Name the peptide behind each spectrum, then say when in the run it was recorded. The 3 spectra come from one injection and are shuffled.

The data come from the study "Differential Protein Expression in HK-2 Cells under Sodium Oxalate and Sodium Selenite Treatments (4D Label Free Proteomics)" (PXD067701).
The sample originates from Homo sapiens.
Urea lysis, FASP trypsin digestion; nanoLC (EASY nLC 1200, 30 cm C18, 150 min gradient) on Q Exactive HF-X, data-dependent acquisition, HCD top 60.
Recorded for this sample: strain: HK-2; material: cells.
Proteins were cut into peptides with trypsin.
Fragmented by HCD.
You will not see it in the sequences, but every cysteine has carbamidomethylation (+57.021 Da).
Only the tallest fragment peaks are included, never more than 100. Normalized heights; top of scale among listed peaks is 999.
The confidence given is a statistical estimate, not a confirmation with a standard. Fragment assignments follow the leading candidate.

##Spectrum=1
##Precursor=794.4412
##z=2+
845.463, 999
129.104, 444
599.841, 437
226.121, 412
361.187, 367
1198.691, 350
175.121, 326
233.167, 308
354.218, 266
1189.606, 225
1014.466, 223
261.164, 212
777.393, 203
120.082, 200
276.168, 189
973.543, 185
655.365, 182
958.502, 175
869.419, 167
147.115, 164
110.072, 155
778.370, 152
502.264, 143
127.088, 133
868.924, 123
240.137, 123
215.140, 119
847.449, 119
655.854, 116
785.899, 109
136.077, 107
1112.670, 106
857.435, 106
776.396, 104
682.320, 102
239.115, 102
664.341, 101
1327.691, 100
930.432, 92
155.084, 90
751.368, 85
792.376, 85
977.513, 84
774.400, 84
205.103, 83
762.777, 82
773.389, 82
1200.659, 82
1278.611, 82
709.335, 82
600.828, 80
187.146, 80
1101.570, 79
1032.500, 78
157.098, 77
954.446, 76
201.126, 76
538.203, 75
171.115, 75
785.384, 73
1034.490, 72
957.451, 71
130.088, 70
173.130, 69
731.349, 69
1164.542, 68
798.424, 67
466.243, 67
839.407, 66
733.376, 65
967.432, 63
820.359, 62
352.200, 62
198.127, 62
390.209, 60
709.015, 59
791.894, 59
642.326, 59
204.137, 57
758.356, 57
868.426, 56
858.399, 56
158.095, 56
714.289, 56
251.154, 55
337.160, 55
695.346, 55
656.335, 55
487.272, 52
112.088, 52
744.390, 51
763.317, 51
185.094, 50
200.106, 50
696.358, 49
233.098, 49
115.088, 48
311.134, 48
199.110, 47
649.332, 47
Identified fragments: 175.121 = y1, 276.168 = y2, 502.264 = y4, 649.332 = y5, 845.463 = y7, 973.543 = y8, 487.272 = y8 2+, 599.841 = y10 2+, 1327.691 = y11, 664.341 = y11 2+, 261.164 = b2, 390.209 = b3, 158.095 = y1-NH3, 233.167 = a2, 354.218 = internal PQK, 112.088 = R-NH3 immonium, 120.082 = F immonium
Peptide call: FIEPQKPVFPETR
Estimated confidence: 99%
Eluted at 36.1 min

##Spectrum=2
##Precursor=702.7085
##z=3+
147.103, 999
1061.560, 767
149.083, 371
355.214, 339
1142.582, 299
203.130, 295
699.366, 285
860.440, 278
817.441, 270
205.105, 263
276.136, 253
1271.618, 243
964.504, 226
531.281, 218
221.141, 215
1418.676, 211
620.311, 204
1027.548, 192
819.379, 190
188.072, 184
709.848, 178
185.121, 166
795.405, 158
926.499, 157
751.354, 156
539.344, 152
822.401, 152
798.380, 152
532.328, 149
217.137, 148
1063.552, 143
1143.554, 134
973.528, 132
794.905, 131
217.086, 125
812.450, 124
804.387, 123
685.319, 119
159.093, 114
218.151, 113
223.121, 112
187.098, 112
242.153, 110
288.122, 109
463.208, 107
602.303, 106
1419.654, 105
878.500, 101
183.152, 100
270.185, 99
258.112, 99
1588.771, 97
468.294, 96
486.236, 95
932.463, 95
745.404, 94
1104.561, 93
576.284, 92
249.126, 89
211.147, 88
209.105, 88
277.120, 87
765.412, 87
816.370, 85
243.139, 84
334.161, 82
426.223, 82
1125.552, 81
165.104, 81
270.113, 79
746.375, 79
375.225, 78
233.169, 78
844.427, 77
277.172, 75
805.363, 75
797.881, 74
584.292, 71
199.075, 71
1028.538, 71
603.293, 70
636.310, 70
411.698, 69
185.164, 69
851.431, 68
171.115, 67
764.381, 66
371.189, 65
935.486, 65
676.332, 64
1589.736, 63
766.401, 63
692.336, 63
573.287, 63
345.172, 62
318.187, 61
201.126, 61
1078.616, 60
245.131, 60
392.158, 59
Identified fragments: 532.328 = y4, 817.441 = y7, 964.504 = y8, 1061.560 = y9, 531.281 = y9 2+, 334.161 = b2, 463.208 = b3, 576.284 = b4, 819.379 = b6, 932.463 = b7, 1142.582 = b9, 1027.548 = b8-H2O, 1125.552 = b9-NH3, 159.093 = W immonium
Peptide call: FWELQDIIPFGNNPIFR
Estimated confidence: 99%
Eluted at 144.4 min

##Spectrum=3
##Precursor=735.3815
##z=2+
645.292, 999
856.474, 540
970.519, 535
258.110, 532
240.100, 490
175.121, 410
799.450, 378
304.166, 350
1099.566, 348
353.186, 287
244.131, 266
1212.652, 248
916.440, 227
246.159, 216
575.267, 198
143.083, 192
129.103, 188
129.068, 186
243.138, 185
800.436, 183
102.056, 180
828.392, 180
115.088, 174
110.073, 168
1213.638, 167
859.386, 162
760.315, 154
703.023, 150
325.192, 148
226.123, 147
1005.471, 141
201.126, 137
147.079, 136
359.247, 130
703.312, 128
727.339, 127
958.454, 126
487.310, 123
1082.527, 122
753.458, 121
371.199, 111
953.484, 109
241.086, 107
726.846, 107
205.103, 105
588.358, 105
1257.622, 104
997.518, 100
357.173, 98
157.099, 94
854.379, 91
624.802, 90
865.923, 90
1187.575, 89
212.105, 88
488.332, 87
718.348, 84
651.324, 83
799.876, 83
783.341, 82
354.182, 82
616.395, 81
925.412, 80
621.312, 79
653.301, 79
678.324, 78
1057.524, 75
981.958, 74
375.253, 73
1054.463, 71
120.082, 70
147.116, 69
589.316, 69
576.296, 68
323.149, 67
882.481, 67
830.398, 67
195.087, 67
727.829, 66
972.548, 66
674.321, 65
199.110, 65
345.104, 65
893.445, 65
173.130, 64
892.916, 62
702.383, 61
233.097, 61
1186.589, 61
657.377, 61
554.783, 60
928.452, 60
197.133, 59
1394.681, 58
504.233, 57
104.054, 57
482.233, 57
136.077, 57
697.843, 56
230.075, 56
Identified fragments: 175.121 = y1, 246.159 = y2, 359.247 = y3, 487.310 = y4, 588.358 = y5, 799.450 = y7, 856.474 = y8, 970.519 = y9, 1099.566 = y10, 1212.652 = y11, 258.110 = b2, 371.199 = b3, 953.484 = y9-NH3, 1082.527 = y10-NH3, 240.100 = b2-H2O, 241.086 = b2-NH3, 353.186 = b3-H2O, 482.233 = b4-H2O, 653.301 = b6-H2O, 102.056 = a1
Peptide call: EQLENGPNTQLAR
Estimated confidence: 99%
Eluted at 19.4 min